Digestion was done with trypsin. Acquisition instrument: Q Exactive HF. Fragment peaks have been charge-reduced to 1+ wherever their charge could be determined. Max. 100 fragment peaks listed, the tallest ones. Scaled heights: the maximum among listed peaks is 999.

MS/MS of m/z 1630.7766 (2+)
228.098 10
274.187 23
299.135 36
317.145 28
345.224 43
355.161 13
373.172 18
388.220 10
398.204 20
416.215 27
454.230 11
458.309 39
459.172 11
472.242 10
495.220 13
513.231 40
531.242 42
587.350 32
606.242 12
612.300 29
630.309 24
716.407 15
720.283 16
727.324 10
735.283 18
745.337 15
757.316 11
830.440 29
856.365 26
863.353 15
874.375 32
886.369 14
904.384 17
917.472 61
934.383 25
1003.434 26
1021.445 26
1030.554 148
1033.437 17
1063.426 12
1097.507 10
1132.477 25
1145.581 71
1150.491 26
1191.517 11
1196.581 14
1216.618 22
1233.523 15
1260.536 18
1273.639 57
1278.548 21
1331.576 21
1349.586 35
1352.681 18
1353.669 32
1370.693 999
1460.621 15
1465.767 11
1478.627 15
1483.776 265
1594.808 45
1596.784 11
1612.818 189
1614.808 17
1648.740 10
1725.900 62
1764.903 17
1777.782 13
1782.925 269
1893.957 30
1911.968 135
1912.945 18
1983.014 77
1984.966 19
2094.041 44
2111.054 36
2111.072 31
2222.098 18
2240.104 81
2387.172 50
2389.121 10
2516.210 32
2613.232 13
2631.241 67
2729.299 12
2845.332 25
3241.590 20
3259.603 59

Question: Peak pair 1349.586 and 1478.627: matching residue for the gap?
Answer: Delta = 129.041; match: glutamate (E) (residue mass 129.043).

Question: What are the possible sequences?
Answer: SASAVDVDEFEQAEGLELPGADLSNEELAVR
ID confidence: very strong, 99%
Could also be: none close

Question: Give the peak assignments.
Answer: 274.187 is y2 | 345.224 is y3 | 458.309 is y4 | 587.350 is y5 | 830.440 is y7 | 917.472 is y8 | 1030.554 is y9 | 1145.581 is y10 | 1216.618 is y11 | 1273.639 is y12 | 1370.693 is y13 | 1483.776 is y14 | 1612.818 is y15 | 1725.900 is y16 | 1782.925 is y17 | 1911.968 is y18 | 1983.014 is y19 | 2111.054 is y20 | 2240.104 is y21 | 2387.172 is y22 | 2516.210 is y23 | 2631.241 is y24 | 2845.332 is y26 | 317.145 is b4 | 416.215 is b5 | 531.242 is b6 | 630.309 is b7 | 745.337 is b8 | 874.375 is b9 | 1021.445 is b10 | 1150.491 is b11 | 1278.548 is b12 | 1349.586 is b13 | 1478.627 is b14 | 1648.740 is b16 | 1777.782 is b17 | 1352.681 is y13-H2O | 1353.669 is y13-NH3 | 1465.767 is y14-H2O | 1594.808 is y15-H2O | 1764.903 is y17-H2O | 1893.957 is y18-H2O | 2094.041 is y20-NH3 | 2222.098 is y21-H2O | 2613.232 is y24-H2O | 228.098 is b3-H2O | 299.135 is b4-H2O | 398.204 is b5-H2O | 513.231 is b6-H2O | 612.300 is b7-H2O | 727.324 is b8-H2O | 856.365 is b9-H2O | 1003.434 is b10-H2O | 1132.477 is b11-H2O | 1260.536 is b12-H2O | 1331.576 is b13-H2O | 1460.621 is b14-H2O | 388.220 is a5 | 373.172 is SAVD internal | 454.230 is PGADL internal | 459.172 is DVDE internal

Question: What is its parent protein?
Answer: dUTPase (SRIMR7_09910, A0ABY3YWW2), residues 31 to 61.

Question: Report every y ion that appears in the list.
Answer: y2, y3, y4, y5, y7, y8, y9, y10, y11, y12, y13, y14, y15, y16, y17, y18, y19, y20, y21, y22, y23, y24 and y26.

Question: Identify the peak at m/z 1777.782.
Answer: What appears at m/z 1777.782 is b17, namely the first 17 residues (SASAVDVDEFEQAEGLE), charge 1+.

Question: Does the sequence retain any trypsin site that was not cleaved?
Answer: None present.